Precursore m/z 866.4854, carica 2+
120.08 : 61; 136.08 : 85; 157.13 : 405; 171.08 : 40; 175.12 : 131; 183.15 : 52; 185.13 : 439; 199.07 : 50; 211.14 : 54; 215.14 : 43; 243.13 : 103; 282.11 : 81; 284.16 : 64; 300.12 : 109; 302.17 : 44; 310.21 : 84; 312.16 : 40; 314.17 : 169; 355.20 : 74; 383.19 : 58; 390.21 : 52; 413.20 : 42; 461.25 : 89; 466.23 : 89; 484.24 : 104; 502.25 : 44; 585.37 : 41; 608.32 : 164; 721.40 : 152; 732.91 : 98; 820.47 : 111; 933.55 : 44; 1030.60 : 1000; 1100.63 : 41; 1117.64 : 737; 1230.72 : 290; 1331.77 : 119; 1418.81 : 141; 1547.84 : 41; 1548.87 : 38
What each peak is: y1+ = 175.12, y3+ = 390.21, y4+ = 461.25, y5+ = 608.32, y6+ = 721.40, y7+ = 820.47, y8+ = 933.55, y9+ = 1030.60, y10+ = 1117.64, y11+ = 1230.72, y12+ = 1331.77, y13+ = 1418.81, y14+ = 1547.84, b2+ = 185.13, b3+ = 314.17, b5+ = 502.25, b4-H2O+ = 383.19, b5-H2O+ = 484.24, a2+ = 157.13, internal PI-CO = 183.15, internal PI = 211.14, internal TL = 215.14, internal LE = 243.13, internal STL-H2O = 284.16, internal STL = 302.17, internal PIV = 310.21, immonium F = 120.08
Sequence: ALESTLSPIVIFATNR
ID confidence: 0.99
Mods: none
Intensity explained: 85%
Cleavages seen: 13 of 15
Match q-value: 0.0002
Organism: Salpingoeca rosetta
Order taken from the database: A1-L2, T14-N15

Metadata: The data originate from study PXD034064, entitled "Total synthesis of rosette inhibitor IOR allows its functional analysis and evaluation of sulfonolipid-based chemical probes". Enzymatic digestion was performed using trypsin.